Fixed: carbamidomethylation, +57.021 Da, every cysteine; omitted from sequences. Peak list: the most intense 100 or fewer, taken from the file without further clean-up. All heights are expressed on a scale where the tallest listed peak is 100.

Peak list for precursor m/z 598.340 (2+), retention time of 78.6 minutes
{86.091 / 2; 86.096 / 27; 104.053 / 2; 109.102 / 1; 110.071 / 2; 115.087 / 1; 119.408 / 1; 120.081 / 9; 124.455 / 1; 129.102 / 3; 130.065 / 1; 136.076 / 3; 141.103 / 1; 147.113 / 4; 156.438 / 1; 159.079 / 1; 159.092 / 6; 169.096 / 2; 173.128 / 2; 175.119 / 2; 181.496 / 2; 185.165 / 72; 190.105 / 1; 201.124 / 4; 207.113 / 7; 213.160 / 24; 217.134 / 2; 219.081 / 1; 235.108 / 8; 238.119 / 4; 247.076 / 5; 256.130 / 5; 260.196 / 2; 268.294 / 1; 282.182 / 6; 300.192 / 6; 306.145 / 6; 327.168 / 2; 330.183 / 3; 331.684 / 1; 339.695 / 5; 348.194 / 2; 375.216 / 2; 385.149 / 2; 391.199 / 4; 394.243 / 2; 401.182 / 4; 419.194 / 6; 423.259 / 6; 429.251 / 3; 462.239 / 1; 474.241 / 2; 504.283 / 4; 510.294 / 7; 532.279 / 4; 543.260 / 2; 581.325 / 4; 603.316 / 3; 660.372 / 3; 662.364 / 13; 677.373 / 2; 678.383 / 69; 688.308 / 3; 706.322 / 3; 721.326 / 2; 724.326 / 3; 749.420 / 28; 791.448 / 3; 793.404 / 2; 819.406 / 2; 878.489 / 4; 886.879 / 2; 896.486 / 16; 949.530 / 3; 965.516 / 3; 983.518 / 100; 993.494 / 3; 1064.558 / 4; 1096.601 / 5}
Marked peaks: 147.113 -> y1+, 260.196 -> y2+, 423.259 -> y3+, 510.294 -> y4+, 581.325 -> y5+, 678.383 -> y6+, 339.695 -> y6++, 749.420 -> y7+, 375.216 -> y7++, 896.486 -> y8+, 983.518 -> y9+, 1096.601 -> y10+, 213.160 -> b2+, 300.192 -> b3+, 129.102 -> y1-H2O+, 660.372 -> y6-H2O+, 878.489 -> y8-H2O+, 965.516 -> y9-H2O+, 282.182 -> b3-H2O+, 429.251 -> b4-H2O+, 185.165 -> a2+, 141.103 -> internal AP-CO, 169.096 -> internal AP, 173.128 -> internal IS-CO, 201.124 -> internal IS, 207.113 -> internal SF-CO, 235.108 -> internal SF, 238.119 -> internal PAS-H2O, 256.130 -> internal PAS, 306.145 -> internal SFA, 327.168 -> internal APAS, 330.183 -> internal ISF-H2O, 348.194 -> internal ISF, 419.194 -> internal PASY, 532.279 -> internal PASYL, 86.096 -> imm L/I, 120.081 -> imm F, 136.076 -> imm Y
Top hit: VISFAPASYLK, probability 0.99
Modified residues: none | Cleavages seen: 10 of 10 | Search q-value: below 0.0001 | Protein: Uncharacterized protein (TGME49_225690, S8G5U5) | Location: 867-877 | Protein's organism: Toxoplasma gondii | Neutral mass: 1194.665 Da

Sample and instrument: The material is from Toxoplasma gondii ME49. Recorded for this sample: strain: ME49; extract: in-gel tryptic digest. Protein cleavage by trypsin. Acquisition instrument: Orbitrap Eclipse.